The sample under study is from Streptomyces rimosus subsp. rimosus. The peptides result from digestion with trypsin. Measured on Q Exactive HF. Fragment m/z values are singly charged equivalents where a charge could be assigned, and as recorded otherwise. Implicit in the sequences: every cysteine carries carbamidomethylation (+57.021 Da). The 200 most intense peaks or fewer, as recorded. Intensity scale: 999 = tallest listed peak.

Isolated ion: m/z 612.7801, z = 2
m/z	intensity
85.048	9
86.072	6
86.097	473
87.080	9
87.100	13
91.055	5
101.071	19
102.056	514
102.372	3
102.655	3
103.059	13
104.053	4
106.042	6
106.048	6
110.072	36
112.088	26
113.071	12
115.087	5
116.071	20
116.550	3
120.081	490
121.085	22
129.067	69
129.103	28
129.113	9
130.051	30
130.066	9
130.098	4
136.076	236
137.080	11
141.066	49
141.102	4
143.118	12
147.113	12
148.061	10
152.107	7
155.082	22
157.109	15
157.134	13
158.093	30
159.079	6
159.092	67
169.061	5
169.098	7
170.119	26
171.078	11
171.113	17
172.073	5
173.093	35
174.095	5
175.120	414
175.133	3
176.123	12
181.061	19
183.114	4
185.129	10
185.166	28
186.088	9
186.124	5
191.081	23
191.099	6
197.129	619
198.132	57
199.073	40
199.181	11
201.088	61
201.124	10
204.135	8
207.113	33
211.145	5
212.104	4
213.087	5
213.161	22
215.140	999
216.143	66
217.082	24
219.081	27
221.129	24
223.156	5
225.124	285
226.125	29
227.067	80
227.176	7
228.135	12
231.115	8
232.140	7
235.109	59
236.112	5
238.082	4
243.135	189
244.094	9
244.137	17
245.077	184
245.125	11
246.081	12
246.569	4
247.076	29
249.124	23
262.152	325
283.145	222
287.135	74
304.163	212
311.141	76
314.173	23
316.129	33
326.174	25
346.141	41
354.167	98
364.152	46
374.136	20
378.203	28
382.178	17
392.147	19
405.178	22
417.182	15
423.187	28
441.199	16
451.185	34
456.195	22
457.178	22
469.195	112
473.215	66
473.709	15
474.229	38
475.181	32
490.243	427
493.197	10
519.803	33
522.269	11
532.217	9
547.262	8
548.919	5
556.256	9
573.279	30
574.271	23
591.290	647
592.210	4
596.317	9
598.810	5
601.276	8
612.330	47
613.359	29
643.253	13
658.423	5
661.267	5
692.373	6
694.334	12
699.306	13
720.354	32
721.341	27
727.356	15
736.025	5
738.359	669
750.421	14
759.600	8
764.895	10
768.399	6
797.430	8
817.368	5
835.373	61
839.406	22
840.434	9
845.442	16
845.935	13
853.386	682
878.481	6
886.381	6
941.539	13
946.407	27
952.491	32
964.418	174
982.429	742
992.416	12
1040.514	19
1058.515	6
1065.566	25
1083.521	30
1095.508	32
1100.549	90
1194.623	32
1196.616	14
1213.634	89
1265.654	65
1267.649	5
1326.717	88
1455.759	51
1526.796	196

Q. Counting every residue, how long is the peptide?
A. A total of 9 residues.

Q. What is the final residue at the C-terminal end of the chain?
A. Arginine [R].

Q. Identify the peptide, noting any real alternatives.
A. ELEDFTWER
Probability correct: 0.99

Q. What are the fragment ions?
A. 86.097 [immonium L/I]; 87.100 [immonium L/I 13C]; 102.056 [a(1)]; 103.059 [a(1) 13C]; 112.088 [immonium R-NH3]; 120.081 [immonium F]; 121.085 [immonium F 13C]; 129.113 [immonium R]; 157.109 [y(1)-H2O]; 158.093 [y(1)-NH3]; 159.092 [immonium W]; 175.120 [y(1)]; 176.123 [y(1) 13C]; 215.140 [a(2)]; 216.143 [a(2) 13C]; 217.082 [int. ED-CO]; 221.129 [int. FT-CO]; 225.124 [b(2)-H2O]; 226.125 [b(2)-H2O 13C]; 227.067 [int. ED-H2O]; 231.115 [int. FT-H2O]; 243.135 [b(2)]; 244.137 [b(2) 13C]; 245.077 [int. ED]; 246.081 [int. ED 13C]; 249.124 [int. FT]; 287.135 [y(2)-NH3]; 304.163 [y(2)]; 316.129 [int. WE]; 346.141 [int. DFT-H2O]; 354.167 [b(3)-H2O]; 364.152 [int. DFT]; 374.136 [int. EDF-H2O]; 392.147 [int. EDF]; 469.195 [b(4)-H2O]; 473.215 [y(3)-NH3]; 490.243 [y(3)]; 493.197 [int. EDFT]; 573.279 [y(4)-H2O]; 591.290 [y(4)]; 720.354 [y(5)-H2O]; 738.359 [y(5)]; 835.373 [y(6)-H2O]; 853.386 [y(6)]; 964.418 [y(7)-H2O]; 982.429 [y(7)]; 1095.508 [y(8)]

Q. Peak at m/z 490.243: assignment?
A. The ion observed at m/z 490.243 is y(3). It represents the last 3 residues (WER), charge 1+.